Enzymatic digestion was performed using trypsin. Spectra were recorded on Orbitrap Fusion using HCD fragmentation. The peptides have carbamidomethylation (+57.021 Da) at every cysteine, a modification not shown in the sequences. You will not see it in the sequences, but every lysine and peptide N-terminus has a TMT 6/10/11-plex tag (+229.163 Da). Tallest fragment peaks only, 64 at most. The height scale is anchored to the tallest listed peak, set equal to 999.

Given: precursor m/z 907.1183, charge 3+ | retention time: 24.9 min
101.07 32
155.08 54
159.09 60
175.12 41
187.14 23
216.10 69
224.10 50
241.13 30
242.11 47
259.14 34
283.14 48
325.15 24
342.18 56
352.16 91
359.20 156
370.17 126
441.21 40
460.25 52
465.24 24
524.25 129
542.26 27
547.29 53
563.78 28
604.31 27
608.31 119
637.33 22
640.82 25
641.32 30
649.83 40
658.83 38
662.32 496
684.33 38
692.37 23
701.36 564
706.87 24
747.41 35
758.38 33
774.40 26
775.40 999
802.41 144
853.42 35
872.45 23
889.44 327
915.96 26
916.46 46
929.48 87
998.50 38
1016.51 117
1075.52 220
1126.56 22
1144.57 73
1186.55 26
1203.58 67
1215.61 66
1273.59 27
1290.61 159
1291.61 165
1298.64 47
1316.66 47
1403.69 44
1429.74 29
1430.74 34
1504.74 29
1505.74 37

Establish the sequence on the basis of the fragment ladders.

For precursor m/z 907.1183 and charge 3+: neutral mass 2718.333 Da.

y ladder, read from the C-terminal end, beginning with water plus a proton (19.018):
y1 175.12: +156.10 = R
y3 359.20: +184.08 = a gap consistent with P + S
y4 460.25: +101.05 = T
y6 604.31: +144.06 = a gap consistent with G + S
y7 701.36: +97.05 = P
y8 802.41: +101.05 = T
y9 889.44: +87.03 = S
y10 1075.52: +186.08 = W
y11 1203.58: +128.06 = Q
y12 1290.61: +87.03 = S
y13 1403.69: +113.08 = L/I
y14 1504.74: +101.05 = T
Whole peptide (MH+) minus the last y ion: 1214.60 = an open gap

Starting from a proton (1.007), the b series reads from the N-terminus:
b 547.29: +546.28 = a gap consistent with M + W, after taking off the terminal +229.16
b 662.32: +115.03 = D
b 775.40: +113.08 = L/I
b 872.45: +97.05 = P
b 929.48: +57.03 = G
b 1016.51: +87.03 = S
b 1144.57: +128.06 = Q
b 1215.61: +71.04 = A
b 1316.66: +101.05 = T
b 1429.74: +113.08 = L/I

Reading, N- to C-terminus: [546.28 Da]DLPGSQATLSQWSTP[144.06 Da]T[184.08 Da]R (unresolved stretches are given as masses). L = Leu or Ile.

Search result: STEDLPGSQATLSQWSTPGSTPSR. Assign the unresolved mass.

546.28 = [TMT6plex]-STE (calculated 546.285)
144.06 = GS (calculated 144.053)
184.08 = PS (calculated 184.085)
The whole peptide comes to 2718.330 Da, against 2718.333 measured.

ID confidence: confident, 99%
What each peak is:
  101.07 immonium Q
  155.08 PG internal
  159.09 immonium W
  175.12 y1
  216.10 SQ internal
  224.10 PGS-H2O internal
  242.11 PGS internal
  342.18 y3-NH3
  359.20 y3
  370.17 PGSQ internal
  441.21 PGSQA internal
  460.25 y4
  542.26 PGSQAT internal
  547.29 b3
  604.31 y6
  662.32 b4
  684.33 y7-NH3
  701.36 y7
  747.41 a5
  775.40 b5
  802.41 y8
  872.45 b6
  889.44 y9
  929.48 b7
  998.50 b8-H2O
  1016.51 b8
  1075.52 y10
  1126.56 b9-H2O
  1144.57 b9
  1186.55 y11-NH3
  1203.58 y11
  1215.61 b10
  1290.61 y12
  1291.61 y12 isotope
  1298.64 b11-H2O
  1316.66 b11
  1403.69 y13
  1429.74 b12
  1430.74 b12 isotope
  1504.74 y14
  1505.74 y14 isotope